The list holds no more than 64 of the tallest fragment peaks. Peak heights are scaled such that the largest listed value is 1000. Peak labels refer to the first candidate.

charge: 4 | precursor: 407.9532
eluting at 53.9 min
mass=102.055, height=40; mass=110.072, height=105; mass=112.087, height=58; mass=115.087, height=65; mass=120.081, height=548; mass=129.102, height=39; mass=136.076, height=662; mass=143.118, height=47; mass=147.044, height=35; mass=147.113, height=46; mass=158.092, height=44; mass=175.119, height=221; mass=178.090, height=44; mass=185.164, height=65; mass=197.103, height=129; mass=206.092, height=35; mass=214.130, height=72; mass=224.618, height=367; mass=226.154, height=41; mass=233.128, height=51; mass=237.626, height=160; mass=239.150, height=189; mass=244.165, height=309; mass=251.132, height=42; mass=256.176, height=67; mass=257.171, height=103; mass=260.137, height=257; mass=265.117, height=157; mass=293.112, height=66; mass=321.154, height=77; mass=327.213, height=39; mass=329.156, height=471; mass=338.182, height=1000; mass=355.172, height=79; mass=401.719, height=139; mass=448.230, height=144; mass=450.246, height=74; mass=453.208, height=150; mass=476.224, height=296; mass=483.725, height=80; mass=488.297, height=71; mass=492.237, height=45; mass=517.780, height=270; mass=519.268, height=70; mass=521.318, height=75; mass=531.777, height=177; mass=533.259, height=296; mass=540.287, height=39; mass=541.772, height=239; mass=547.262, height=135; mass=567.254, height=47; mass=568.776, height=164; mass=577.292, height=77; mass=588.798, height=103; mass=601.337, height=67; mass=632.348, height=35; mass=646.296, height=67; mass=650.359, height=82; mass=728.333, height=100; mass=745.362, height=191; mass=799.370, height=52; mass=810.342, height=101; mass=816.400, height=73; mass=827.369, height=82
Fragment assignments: y1 (175.119), y2 (338.182), y3 (453.208), y4 (567.254), y6 (827.369), y7++ (492.237), y8++ (541.772), y9++ (577.292), b2 (214.130), b3 (329.156), b4 (476.224), b5 (547.262), b7++ (401.719), b8++ (450.246), b9++ (531.777), b10++ (588.798), y1-NH3 (158.092), y2-NH3 (321.154), y6-NH3 (810.342), y7-NH3++ (483.725), y8-NH3++ (533.259), y9-NH3++ (568.776), b2-NH3 (197.103), a4 (448.230), a5 (519.268), internal VR (256.176), internal AVR (327.213), immonium R-NH3 (112.087), immonium F (120.081), immonium Y (136.076)
Call: GRDFAVRPYNDYR [99%]
Chemical formula: C72H105N23O21 | Monoisotopic mass: 1627.7855 Da | Intensity explained: 63%

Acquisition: Sample organism: Aedes aegypti aegypti. Aedes aegypti females were injected with dsRNA against eggshell organizing factor 1 (EOF1) or a firefly luciferase control, then blood fed. Eggshells from mature follicles were isolated and their proteins compared by proteomics to find proteins changed by EOF1 knockdown. The sample: material: eggshell from mature ovarian follicles; extract: 6 M guanidine hydrochloride extraction, gel band; time: 4 days after blood meal. The peptides result from digestion with trypsin. Acquisition instrument: Q Exactive Plus.